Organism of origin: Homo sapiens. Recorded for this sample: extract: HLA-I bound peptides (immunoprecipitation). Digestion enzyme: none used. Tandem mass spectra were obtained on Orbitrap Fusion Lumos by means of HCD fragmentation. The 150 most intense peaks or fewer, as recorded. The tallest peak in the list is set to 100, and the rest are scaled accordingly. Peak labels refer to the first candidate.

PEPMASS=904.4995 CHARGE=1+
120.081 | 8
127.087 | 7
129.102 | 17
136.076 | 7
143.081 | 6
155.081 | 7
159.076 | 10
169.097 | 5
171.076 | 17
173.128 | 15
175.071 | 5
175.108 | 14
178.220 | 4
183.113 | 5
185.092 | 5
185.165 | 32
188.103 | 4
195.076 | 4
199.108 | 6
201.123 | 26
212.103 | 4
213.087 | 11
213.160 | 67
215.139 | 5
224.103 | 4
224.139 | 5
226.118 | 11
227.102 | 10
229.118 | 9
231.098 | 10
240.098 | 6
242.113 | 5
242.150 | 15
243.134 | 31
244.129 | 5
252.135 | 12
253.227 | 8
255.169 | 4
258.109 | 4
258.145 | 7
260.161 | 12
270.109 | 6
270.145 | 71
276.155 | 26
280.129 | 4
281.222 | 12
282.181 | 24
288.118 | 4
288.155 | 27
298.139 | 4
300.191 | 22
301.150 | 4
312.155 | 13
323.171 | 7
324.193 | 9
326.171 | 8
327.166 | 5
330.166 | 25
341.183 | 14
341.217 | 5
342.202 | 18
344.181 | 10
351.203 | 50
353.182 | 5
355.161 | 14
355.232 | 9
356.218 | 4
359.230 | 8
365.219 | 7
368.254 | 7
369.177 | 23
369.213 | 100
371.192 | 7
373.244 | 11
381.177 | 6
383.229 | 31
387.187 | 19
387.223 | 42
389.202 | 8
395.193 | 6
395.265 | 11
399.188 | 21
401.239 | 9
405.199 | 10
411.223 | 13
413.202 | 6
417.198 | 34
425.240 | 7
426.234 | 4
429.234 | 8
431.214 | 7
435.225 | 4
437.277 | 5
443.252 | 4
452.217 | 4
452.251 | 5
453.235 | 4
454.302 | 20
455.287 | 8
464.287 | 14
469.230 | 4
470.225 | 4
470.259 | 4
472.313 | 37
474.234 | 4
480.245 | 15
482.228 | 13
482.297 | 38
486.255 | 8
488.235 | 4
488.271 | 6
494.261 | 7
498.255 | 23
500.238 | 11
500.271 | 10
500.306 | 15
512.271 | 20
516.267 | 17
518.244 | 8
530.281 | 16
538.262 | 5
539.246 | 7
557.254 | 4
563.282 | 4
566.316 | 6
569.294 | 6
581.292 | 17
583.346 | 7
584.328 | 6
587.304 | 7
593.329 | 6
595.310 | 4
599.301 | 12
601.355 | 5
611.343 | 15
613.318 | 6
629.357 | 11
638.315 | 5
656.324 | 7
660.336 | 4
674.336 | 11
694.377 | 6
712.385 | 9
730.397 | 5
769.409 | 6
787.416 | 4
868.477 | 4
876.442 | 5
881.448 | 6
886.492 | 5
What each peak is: 175.108 y2 | 276.155 y3 | 405.199 y4 | 213.160 b2 | 300.191 b3 | 387.223 b4 | 500.306 b5 | 629.357 b6 | 730.397 b7 | 787.416 b8 | 258.145 y3-H2O | 387.187 y4-H2O | 500.271 y5-H2O | 587.304 y6-H2O | 674.336 y7-H2O | 369.213 b4-H2O | 482.297 b5-H2O | 611.343 b6-H2O | 712.385 b7-H2O | 769.409 b8-H2O | 185.165 a2 | 359.230 a4 | 472.313 a5 | 601.355 a6 | 886.492 p-H2O | 270.109 int(ETG-H2O) | 270.145 int(LSS-H2O) | 288.118 int(ETG) | 288.155 int(LSS) | 312.155 int(SIE-H2O) | 326.171 int(IET-H2O) | 330.166 int(SIE) | 344.181 int(IET) | 401.239 int(LSSI) | 417.198 int(SSIE) | 431.214 int(SIET)
Peptide call: VLSSIETGV
Est. probability: 99%
PTMs: none
Molecular formula: C39H69N9O15
Monoisotopic mass: 903.4913 Da
Share of listed intensity explained: 41%
Protein's organism: Homo sapiens